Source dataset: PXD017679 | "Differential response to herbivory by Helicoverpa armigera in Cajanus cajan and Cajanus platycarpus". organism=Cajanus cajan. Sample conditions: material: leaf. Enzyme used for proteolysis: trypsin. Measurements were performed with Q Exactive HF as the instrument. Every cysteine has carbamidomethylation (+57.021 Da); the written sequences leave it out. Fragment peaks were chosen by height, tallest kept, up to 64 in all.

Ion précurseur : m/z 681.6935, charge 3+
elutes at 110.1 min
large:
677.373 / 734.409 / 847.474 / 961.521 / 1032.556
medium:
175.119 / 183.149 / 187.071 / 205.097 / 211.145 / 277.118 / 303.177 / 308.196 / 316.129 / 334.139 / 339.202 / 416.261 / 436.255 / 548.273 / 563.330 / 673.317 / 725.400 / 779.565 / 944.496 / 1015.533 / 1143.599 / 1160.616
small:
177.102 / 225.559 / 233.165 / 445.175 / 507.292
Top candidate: EGFELPPLQANGLNFLQR
Reliability: very high
Alternatives: nothing close
Chemical formula: C93H143N25O27
Precursor error: +0.1 ppm
Source protein: Lipoxygenase (KK1_043046, A0A151R074)
Measured neutral mass: 2042.059 Da
Peak assignments: y1 (175.119); int(GF-CO) (177.102); int(LP-CO) (183.149); b2 (187.071); int(GF) (205.097); int(LP) (211.145); int(FE) (277.118); y2 (303.177); int(LPP) (308.196); b3-H2O (316.129); b3 (334.139); int(PLQ) (339.202); y3 (416.261); int(PPLQ) (436.255); b4-H2O (445.175); int(PPLQA) (507.292); y4 (563.330); b6 (673.317); y5 (677.373); y13^2 (734.409); y7 (847.474); y8-NH3 (944.496); y8 (961.521); y9-NH3 (1015.533); y9 (1032.556); y10-NH3 (1143.599); y10 (1160.616)